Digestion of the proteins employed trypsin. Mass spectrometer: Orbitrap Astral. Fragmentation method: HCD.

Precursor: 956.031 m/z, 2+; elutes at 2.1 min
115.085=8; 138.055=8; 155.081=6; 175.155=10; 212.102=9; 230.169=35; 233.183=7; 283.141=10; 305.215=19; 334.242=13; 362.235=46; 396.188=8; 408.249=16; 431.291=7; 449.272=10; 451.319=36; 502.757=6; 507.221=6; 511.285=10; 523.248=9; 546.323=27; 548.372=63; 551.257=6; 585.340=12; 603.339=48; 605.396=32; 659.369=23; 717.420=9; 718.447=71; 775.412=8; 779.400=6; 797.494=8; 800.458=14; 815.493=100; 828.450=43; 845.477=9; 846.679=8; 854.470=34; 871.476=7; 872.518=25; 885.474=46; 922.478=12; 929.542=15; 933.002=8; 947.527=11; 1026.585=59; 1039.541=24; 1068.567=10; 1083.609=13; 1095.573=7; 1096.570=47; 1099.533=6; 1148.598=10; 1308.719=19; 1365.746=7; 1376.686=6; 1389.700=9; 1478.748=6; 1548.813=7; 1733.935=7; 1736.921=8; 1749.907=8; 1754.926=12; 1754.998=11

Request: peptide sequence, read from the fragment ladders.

A neutral mass of 1910.047 Da follows from the precursor at m/z 956.031 with charge 2+.

y series, C-terminal end first, starting from the mass of water plus a proton (19.018):
y1 451.319: +432.301 = K(+304.21)
y2 548.372: +97.053 = P
y3 605.396: +57.024 = G
y4 718.447: +113.051 = P(+15.99)
y5 815.493: +97.046 = P
y6 872.518: +57.025 = G
y7 929.542: +57.024 = G
y8 1026.585: +97.043 = P
y9 1083.609: +57.024 = G
y11 1308.719: +225.110 = a gap, perhaps P + Q
y12 1365.746: +57.027 = G
MH+ minus the last y ion: 545.31 = residues left unassigned

For the b series, read from the N-terminus and start from a proton (1.007):
b1 362.235: +361.228 = G with the terminal +304.21
b3 546.323: +184.088 = a gap, perhaps P + S
b4 603.339: +57.016 = G
b6 828.450: +225.111 = a gap, perhaps P + Q
b7 885.474: +57.024 = G
b9 1039.541: +154.067 = a gap, perhaps G + P
b10 1096.570: +57.029 = G

That gives (tmtpro)-G[184.088 Da]G[225.111 Da]GPGGPP(ox)GPK(tmtpro); these steps do not settle the rest.

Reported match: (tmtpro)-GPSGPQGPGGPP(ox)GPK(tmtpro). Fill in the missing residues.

184.088 = PS (calculated 184.085)
225.111 = PQ (calculated 225.111)
Total: 1910.051 Da calculated, 1910.047 Da from the precursor.

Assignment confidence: strong
Ions assigned:
155.081	internal GP
212.102	internal GPG
283.141	internal GPQ
305.215	tag ion
334.242	a1
362.235	b1
431.291	a2
451.319	y1
546.323	b3
548.372	y2
585.340	b4-H2O
603.339	b4
605.396	y3
718.447	y4
775.412	y14++
800.458	a6
815.493	y5
828.450	b6
872.518	y6
885.474	b7
929.542	y7
947.527	parent-NH3++
1026.585	y8
1039.541	b9
1068.567	a10
1083.609	y9
1096.570	b10
1308.719	y11
1365.746	y12